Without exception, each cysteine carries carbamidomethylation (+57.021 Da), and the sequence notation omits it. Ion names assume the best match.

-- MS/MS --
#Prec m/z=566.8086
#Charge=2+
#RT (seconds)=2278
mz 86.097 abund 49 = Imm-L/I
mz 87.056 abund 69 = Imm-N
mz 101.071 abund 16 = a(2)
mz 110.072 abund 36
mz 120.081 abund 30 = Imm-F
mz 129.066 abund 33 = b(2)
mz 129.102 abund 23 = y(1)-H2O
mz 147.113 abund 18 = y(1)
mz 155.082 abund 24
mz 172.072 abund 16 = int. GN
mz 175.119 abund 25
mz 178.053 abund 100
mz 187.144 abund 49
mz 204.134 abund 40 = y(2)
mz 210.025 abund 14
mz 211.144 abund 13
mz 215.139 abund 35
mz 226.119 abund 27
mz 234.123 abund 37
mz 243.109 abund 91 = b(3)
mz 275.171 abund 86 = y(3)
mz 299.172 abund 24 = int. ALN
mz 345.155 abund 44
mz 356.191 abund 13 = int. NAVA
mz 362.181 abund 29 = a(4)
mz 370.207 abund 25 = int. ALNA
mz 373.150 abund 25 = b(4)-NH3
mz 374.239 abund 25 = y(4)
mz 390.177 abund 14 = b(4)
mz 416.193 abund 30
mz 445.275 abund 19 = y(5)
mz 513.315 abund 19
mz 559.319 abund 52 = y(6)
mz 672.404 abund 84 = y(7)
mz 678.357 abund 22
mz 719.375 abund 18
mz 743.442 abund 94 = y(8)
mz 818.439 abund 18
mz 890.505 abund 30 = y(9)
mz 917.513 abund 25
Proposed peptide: AGNFALNAVAGK
Certainty: 99%
Modified residues: none
Molecular formula: C50H81N15O15
Bonds covered: 10 of 11
Protein's organism: Frankia alni
Measured neutral mass: 1131.603 Da

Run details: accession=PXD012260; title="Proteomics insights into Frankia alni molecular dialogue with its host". Derived from Frankia alni ACN14a. Enzyme used for proteolysis: trypsin. Spectra from Q Exactive.